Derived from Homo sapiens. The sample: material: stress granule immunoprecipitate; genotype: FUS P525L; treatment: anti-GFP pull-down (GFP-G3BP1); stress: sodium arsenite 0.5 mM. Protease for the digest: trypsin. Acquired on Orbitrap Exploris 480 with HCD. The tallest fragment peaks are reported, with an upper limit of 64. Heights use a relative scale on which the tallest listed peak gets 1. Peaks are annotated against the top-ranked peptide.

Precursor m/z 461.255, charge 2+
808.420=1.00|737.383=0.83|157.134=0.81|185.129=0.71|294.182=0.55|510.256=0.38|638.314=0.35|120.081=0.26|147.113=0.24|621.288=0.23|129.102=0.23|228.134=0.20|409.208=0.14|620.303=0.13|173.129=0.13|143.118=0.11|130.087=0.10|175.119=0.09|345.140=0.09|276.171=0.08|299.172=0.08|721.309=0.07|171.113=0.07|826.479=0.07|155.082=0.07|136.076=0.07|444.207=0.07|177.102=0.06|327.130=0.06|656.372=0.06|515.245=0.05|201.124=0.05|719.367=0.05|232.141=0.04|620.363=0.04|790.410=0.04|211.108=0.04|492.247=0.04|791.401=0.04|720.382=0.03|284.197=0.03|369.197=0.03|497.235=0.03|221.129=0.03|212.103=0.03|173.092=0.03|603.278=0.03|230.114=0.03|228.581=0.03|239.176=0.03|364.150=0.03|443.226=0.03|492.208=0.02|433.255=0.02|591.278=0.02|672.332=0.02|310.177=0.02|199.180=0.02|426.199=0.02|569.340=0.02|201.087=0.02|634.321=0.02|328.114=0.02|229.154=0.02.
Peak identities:
ion	m/z
imm. F	120.08
y1-H2O	129.10
y1-NH3	130.09
y1	147.11
a2	157.13
b2	185.13
b3	299.17
int. SEF	364.15
y6(2+)	369.20
b5-H2O	497.24
b5	515.25
y6-H2O	719.37
y6	737.38
y7-H2O	790.41
y7-NH3	791.40
y7	808.42
Proposed peptide: LANSEFLK
Match probability: 70%
Other possibilities: LANSELFK (prob. 15%); something else (prob. 15%)
The order of two neighbouring residues is in doubt.
Precursor neutral mass: 920.495 Da